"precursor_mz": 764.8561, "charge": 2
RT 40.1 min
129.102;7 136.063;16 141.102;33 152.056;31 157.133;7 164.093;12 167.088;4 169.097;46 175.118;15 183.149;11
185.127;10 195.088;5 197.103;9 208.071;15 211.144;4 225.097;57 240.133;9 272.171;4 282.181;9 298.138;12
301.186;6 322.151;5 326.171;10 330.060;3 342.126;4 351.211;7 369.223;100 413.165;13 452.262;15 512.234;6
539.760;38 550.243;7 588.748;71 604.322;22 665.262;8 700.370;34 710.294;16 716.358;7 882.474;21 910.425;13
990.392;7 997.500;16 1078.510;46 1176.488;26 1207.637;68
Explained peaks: y1 (175.118), y2 (272.171), y3 (369.223), y5 (665.262), y10 (1176.488), y10++ (588.748), b2 (185.127), b3 (282.181), y3-H2O (351.211), y4-H3PO4 (452.262), y8-H3PO4 (910.425), y8-H2O (990.392), y10-H3PO4 (1078.510), y10-H3PO4++ (539.760), a2 (157.133), int(AP-CO) (141.102), int(AP) (169.097), int(APA) (240.133), int(PAE) (298.138), int(PAED) (413.165), int(PAEDV) (512.234)
Best match: IAPAPAEDVDT[+79.9663]PPR (very high)
Calculated monoisotopic mass: 1527.6970 Da | Mass error: +0.4 ppm | Backbone bonds with an ion: 7 of 13 | From protein: Histone-lysine N-methyltransferase EZH2 (EZH2, Q15910) | Precursor neutral mass: 1527.698 Da

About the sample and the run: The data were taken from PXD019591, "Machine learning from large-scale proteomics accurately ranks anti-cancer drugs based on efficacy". The origin of the sample is Homo sapiens. Cleaved with trypsin. MS instrument: Q Exactive Plus.